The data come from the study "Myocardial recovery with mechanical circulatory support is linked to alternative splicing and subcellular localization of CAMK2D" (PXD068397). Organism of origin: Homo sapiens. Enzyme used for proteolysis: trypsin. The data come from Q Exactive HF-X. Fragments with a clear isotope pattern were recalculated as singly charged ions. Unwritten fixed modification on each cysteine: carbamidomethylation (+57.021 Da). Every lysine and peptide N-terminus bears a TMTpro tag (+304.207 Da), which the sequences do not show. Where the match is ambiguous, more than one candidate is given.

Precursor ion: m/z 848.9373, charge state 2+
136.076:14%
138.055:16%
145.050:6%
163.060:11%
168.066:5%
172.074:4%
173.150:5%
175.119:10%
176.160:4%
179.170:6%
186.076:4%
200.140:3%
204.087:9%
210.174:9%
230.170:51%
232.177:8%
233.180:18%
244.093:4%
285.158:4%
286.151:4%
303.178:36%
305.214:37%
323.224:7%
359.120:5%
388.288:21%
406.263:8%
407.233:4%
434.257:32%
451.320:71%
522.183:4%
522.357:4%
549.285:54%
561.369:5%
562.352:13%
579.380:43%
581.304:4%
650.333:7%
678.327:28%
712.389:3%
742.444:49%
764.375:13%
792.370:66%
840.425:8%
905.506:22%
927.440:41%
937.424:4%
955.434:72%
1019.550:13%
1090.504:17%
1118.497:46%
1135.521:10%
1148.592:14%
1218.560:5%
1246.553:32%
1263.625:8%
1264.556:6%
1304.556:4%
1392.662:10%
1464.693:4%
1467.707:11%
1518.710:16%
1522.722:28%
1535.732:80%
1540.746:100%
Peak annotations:
451.320 → y1
579.380 → y2
742.444 → y3
905.506 → y4
1019.550 → y5
1148.592 → y6
1263.625 → y7
434.257 → b1
549.285 → b2
678.327 → b3
792.370 → b4
955.434 → b5
1118.497 → b6
1246.553 → b7
561.369 → y2-H2O
562.352 → y2-NH3
937.424 → b5-H2O
406.263 → a1
650.333 → a3
764.375 → a4
927.440 → a5
1090.504 → a6
1218.560 → a7
840.425 → precursor-NH3²⁺
244.093 → internal EN
359.120 → internal DEN
522.183 → internal DENY
136.076 → imm(Y)
305.214 → intact tag
What it could be:
- EDENYYQK	almost certain, 99%
Mods: only the fixed ones | Formula: C63[13C]14H115N13[15N]4O25 | Monoisotopic mass: 1695.8601 Da | Share of listed intensity explained: 58% | Source protein: Nostrin (NOSTRIN, Q8IVI9) | Species: Homo sapiens | Measured neutral mass: 1695.860 Da